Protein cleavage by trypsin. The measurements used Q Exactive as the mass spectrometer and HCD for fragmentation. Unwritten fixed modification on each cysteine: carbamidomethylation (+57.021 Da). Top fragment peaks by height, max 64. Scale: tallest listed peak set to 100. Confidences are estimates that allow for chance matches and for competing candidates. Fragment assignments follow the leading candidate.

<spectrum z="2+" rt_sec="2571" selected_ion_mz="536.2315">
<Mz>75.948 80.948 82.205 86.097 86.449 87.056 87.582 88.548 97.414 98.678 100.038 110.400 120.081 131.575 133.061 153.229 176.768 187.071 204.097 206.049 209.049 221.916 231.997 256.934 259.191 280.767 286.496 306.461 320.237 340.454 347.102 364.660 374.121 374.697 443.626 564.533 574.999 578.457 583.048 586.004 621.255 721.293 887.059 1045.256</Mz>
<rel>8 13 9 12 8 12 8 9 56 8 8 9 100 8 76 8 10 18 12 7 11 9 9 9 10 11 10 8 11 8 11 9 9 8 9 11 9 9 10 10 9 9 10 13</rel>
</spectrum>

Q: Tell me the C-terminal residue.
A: Asparagine, symbol N.

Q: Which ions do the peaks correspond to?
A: 133.061 is y1 | 204.097 is y2 | 347.102 is b3 | 721.293 is b6 | 187.071 is y2-NH3 | 86.097 is immonium L/I | 87.056 is immonium N | 120.081 is immonium F

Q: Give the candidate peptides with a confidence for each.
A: CADLFNFAN - 98%

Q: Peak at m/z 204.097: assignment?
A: At m/z 204.097 the ion is y2, which denotes the last 2 residues (AN), charge 1+.

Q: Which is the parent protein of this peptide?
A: Basic 7S globulin (BG, P13917), residues 418 to 426.